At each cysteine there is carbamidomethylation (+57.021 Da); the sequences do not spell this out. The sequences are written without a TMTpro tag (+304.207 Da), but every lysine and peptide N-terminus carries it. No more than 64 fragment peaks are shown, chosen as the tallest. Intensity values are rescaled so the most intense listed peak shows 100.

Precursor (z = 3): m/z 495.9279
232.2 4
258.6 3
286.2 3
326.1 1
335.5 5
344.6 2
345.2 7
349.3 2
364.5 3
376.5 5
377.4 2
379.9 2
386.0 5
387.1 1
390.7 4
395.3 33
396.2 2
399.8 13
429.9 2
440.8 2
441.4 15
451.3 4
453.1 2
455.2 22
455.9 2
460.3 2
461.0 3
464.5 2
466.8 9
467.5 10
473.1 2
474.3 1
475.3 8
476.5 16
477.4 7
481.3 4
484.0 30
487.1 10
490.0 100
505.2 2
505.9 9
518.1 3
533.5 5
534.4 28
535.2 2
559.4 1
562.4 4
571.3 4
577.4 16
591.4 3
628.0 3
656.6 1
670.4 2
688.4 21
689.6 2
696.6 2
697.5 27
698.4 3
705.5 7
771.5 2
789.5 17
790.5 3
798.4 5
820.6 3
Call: ATGYTE(-18.01)TMLGR, probability 0.80; alternatively ATGYTET(-18.01)MLGR, probability 0.05
The doubt is over which residue is modified.
From protein: DNA polymerase I (polA, A0A5P2C6Q5)
Location: 799-809
Taxon: Streptomyces venezuelae
Observed mass: 1484.762 Da
Peaks accounted for for the leading candidate: 490.0: prec-H2O+++, 395.3: y7++, 534.4: b3+, 697.5: b4+, 455.2: b6++, 688.4: y6+, 789.5: y7+, 577.4: y5+, 399.8: b5++, 798.4: b5+, 232.2: y2+, 628.0: b9++, 790.5: y7+ isotope, 698.4: b4+ isotope, 670.4: y6-H2O+, 535.2: b3+ isotope, 689.6: y6+ isotope

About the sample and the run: Sample organism: Streptomyces venezuelae. Protease used: trypsin. Acquired on Orbitrap Eclipse with CID. Fragments were measured at unit resolution, so match them within 0.5 m/z.